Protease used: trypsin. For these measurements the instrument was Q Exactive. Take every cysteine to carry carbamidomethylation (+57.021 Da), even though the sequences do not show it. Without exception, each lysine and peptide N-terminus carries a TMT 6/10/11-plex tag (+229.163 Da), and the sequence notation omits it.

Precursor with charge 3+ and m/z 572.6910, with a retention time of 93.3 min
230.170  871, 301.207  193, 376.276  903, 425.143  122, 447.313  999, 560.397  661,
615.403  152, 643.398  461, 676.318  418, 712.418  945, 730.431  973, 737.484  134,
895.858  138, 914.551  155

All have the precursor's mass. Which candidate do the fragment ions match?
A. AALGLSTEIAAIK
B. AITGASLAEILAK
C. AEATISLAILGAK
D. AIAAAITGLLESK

AITGASLAEILAK (B).

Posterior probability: 99%
Ions assigned:
mz,ion
376.276,y1
447.313,y2
560.397,y3
301.207,b1
643.398,b5
730.431,b6
914.551,b8
712.418,b6-H2O
615.403,a5
230.170,cleaved tag